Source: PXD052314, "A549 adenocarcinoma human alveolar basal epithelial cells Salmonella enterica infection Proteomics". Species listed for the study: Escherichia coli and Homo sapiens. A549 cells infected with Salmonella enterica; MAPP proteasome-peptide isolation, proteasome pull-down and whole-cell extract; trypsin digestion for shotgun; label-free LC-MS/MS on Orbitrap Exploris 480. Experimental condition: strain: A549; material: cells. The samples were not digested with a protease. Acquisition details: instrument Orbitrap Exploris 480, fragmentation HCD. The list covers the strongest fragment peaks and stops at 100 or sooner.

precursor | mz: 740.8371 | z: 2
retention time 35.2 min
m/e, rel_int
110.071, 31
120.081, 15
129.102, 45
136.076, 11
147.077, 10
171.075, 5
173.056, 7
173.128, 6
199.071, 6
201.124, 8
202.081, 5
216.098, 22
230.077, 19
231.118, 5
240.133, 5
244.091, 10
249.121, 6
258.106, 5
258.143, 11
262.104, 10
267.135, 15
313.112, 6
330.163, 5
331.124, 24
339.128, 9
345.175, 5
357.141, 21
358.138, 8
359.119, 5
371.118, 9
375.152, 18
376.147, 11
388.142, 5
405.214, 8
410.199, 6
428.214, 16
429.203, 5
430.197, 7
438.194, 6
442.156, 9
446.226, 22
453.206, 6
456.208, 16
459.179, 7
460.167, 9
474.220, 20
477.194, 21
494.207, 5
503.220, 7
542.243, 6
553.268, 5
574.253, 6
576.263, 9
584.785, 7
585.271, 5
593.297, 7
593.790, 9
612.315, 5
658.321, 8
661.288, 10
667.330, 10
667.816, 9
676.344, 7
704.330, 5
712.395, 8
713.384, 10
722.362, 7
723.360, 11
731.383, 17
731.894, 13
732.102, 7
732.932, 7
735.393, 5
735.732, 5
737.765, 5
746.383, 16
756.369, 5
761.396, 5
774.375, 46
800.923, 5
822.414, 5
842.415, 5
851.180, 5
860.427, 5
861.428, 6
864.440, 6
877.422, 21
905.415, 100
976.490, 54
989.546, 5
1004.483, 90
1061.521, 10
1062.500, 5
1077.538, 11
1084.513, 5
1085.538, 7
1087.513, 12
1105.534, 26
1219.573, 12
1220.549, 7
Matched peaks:
ion	m/z
y2	147.077
y3-H2O	244.091
y3	262.104
internal TND-H2O	313.112
internal TND	331.124
y4-H2O	358.138
y4-NH3	359.119
y4	376.147
internal VTND	430.197
b9²⁺	453.206
y5-H2O	459.179
y5-NH3	460.167
y5	477.194
b5	503.220
b11²⁺	553.268
b6	574.253
y6	576.263
b7	661.288
a8	746.383
b8-H2O	756.369
b8	774.375
a9	877.422
b9	905.415
a10	976.490
b10	1004.483
a11	1077.538
b11-H2O	1087.513
b11	1105.534
b12	1219.573
Assignment: SSGRDASLMVTNDGA (firm, 99%)
Matched intensity: 46% | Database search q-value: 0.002 | Source protein: T-complex protein 1 subunit beta (CCT2, P78371) | Location: 54-68 | Precursor neutral mass: 1479.660 Da